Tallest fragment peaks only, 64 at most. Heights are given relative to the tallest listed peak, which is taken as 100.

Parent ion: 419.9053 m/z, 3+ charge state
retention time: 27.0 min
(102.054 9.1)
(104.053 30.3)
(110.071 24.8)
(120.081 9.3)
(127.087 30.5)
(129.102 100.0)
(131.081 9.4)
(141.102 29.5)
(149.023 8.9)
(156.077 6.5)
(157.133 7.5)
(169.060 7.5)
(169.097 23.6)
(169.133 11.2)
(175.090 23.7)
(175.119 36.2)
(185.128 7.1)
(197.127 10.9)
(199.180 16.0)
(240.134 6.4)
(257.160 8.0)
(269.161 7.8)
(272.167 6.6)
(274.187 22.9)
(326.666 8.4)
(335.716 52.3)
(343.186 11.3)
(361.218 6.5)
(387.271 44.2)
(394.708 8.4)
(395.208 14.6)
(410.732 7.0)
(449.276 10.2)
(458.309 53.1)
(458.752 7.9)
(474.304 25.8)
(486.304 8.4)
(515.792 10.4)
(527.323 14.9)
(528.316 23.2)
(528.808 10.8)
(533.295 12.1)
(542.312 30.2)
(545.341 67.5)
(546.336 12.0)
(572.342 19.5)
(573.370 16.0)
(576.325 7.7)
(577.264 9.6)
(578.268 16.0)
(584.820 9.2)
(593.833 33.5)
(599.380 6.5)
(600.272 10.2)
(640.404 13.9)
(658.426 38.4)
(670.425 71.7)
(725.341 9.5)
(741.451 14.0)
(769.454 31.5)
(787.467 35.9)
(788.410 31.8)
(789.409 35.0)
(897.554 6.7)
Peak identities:
545.341,y5
458.309,y4
387.271,y3
658.426,y6
175.119,y1
593.833,y11^2+
769.454,y7
104.053,Imm-M
175.090,a2
528.316,y10^2+
274.187,y2
527.323,y5-H2O
533.295,b11-H2O^2+
449.276,y8^2+
600.272,b6
584.820,y11-H2O^2+
257.160,y2-NH3
897.554,y8
Interpretation: AMSAKE(-18.01)LSALVR
Probability correct: 60%
Alternative assignments: AMS(-18.01)AKELSALVR (prob. 25%)
Protein match: Large ribosomal subunit protein uL29 (rpmC, B2UMT1)
Residues: 12-23
Taxon: Akkermansia muciniphila

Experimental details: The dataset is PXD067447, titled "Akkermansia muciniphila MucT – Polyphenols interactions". The sample was prepared from Akkermansia muciniphila ATCC BAA-835. Conditions of this sample: strain: MucT (ATCC BAA-835); material: cells; medium: basal medium; treatment: vehicle control; time: 12 h. The proteins were cleaved with trypsin. Recorded with HCD fragmentation (instrument: Orbitrap Exploris 480).